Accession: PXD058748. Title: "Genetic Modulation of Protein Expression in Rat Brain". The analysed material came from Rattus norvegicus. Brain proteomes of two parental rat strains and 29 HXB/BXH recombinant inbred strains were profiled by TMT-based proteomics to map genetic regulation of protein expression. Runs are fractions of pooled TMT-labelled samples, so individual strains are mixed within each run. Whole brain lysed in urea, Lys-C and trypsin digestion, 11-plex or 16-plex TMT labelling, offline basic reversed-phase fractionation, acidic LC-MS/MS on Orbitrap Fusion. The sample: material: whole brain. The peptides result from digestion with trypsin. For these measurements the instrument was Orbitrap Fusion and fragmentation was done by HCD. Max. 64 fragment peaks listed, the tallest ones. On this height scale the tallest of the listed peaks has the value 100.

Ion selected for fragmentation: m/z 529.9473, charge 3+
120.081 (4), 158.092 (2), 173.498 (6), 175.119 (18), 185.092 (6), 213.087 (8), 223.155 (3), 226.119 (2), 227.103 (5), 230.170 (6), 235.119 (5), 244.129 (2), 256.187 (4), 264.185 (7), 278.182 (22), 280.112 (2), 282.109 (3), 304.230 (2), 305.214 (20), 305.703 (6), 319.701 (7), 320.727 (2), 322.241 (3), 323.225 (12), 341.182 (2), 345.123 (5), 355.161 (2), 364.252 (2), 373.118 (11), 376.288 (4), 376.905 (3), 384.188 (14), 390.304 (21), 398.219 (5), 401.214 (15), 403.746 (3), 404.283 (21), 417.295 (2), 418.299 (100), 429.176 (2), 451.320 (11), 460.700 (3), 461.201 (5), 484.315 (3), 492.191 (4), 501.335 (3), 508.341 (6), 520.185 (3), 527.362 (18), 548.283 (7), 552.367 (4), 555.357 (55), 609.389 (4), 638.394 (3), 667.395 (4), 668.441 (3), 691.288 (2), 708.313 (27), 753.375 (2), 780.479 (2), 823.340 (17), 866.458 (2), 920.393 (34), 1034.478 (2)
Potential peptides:
1. [+304.2071]-IHIPDC[+57.0215]FPER | confident
Mods: a TMTpro tag on the N-terminus and carbamidomethylation on C6; Molecular formula: C65[13C]7H111N17[15N]2O19S; Calculated mass: 1586.8200 Da; Precursor mass error: +0.1 ppm; Explained intensity: 70%; Cleavages seen: 8 of 9; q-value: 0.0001; Source protein: Potassium channel tetramerization domain containing 8 (Kctd8, A0ABK0LAW4); Position in protein: 463-472; Protein's organism: Rattus norvegicus; Neutral mass: 1586.820 Da; Order taken from the database: P8-E9
Peak labels:
120.081 (4) [imm F], 158.092 (2) [y1-NH3+], 173.498 (6) [n/a], 175.119 (18) [y1+], 185.092 (6) [PD-CO internal], 213.087 (8) [PD internal], 223.155 (3) [n/a], 226.119 (2) [n/a], 227.103 (5) [PE internal], 230.170 (6) [n/a], 235.119 (5) [n/a], 244.129 (2) [n/a], 256.187 (4) [n/a], 264.185 (7) [n/a], 278.182 (22) [b2++], 280.112 (2) [n/a], 282.109 (3) [n/a], 304.230 (2) [n/a], 305.214 (20) [intact tag], 305.703 (6) [n/a], 319.701 (7) [n/a], 320.727 (2) [n/a], 322.241 (3) [n/a], 323.225 (12) [n/a], 341.182 (2) [n/a], 345.123 (5) [n/a], 355.161 (2) [n/a], 364.252 (2) [n/a], 373.118 (11) [PDC[+57.0215] internal], 376.288 (4) [n/a], 376.905 (3) [n/a], 384.188 (14) [y3-NH3+], 390.304 (21) [a1+], 398.219 (5) [n/a], 401.214 (15) [y3+], 403.746 (3) [n/a], 404.283 (21) [n/a], 417.295 (2) [n/a], 418.299 (100) [b1+], 429.176 (2) [n/a], 451.320 (11) [n/a], 460.700 (3) [y7++], 461.201 (5) [n/a], 484.315 (3) [n/a], 492.191 (4) [n/a], 501.335 (3) [n/a], 508.341 (6) [n/a], 520.185 (3) [PDC[+57.0215]F internal], 527.362 (18) [a2+], 548.283 (7) [y4+], 552.367 (4) [n/a], 555.357 (55) [b2+], 609.389 (4) [n/a], 638.394 (3) [n/a], 667.395 (4) [n/a], 668.441 (3) [b3+], 691.288 (2) [y5-NH3+], 708.313 (27) [y5+], 753.375 (2) [n/a], 780.479 (2) [n/a], 823.340 (17) [y6+], 866.458 (2) [n/a], 920.393 (34) [y7+], 1034.478 (2) [n/a]